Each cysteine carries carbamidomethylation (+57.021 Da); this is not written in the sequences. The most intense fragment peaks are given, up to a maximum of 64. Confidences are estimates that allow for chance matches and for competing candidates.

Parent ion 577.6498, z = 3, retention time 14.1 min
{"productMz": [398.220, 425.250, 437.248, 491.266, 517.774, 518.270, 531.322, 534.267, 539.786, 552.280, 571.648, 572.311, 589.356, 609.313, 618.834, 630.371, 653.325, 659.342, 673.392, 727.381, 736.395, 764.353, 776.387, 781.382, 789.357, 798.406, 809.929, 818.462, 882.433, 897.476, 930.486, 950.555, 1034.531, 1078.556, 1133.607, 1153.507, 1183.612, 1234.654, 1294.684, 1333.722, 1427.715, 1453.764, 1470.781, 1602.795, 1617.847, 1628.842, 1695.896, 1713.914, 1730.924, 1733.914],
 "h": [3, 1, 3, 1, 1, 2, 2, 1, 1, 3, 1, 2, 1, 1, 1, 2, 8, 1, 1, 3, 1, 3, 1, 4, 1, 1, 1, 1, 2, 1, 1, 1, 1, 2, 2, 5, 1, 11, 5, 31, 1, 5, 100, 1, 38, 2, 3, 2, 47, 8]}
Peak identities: 437.248 y3; 552.280 y4; 653.325 y5; 781.382 y6; 882.433 y7; 1078.556 y9; 539.786 y9^2; 1234.654 y10; 1333.722 y11; 1470.781 y12; 1617.847 y13; 398.220 b3; 950.555 b8; 1294.684 b11; 534.267 y4-18; 764.353 y6-17; 609.313 y10-17^2; 1453.764 y12-17; 727.381 y12-17^2; 571.648 precursor-18^3; 1730.924 precursor
Ranking:
- LFHVRPVTQTDVYR | confident
Calculated mass: 1729.9264 Da; Error: +0.7 ppm; Intensity explained: 84%; Cleavages seen: 10 of 13; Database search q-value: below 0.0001; Protein match: Rho-associated protein kinase 2 (Rock2, P70336); Order not fixed by the main ion series: P6-V7, V12-R14

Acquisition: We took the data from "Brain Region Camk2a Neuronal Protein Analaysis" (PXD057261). Sample species: Mus musculus. The sample: extract: BONCAT-labelled protein enrichment (DBCO beads). For digestion, trypsin was used. The instrument in this experiment was timsTOF Pro.